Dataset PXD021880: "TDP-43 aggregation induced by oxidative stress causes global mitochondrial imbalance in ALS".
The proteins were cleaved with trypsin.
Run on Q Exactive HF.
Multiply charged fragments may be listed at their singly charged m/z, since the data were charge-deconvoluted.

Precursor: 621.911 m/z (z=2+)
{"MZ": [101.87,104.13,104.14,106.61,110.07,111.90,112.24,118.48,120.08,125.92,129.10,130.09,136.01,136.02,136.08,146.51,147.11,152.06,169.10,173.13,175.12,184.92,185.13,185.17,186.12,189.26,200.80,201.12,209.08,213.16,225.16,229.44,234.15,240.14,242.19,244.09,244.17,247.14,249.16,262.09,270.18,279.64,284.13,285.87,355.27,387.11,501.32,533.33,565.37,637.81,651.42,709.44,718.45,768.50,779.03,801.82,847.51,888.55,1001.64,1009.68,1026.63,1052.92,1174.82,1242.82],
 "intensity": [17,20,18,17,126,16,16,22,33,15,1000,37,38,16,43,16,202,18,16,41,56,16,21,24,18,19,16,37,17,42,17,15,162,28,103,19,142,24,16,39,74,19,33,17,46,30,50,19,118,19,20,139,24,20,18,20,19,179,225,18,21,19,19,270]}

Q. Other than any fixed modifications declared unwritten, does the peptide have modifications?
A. Yes, report carbamidomethylation on K6.

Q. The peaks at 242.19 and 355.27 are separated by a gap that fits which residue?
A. Delta = 113.08; match: leucine or isoleucine (L/I) (residue mass 113.08).

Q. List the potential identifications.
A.
1) IKLGLK[Carbamidomethyl]SLVSK [0.90]

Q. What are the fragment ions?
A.
129.10  y1-H2O
130.09  y1-NH3
147.11  y1
225.16  b2-NH3
234.15  y2
242.19  b2
355.27  b3
501.32  y9^2
533.33  y5
565.37  y10^2
718.45  y6
888.55  y8
1001.64  y9
1009.68  b9
1242.82  precursor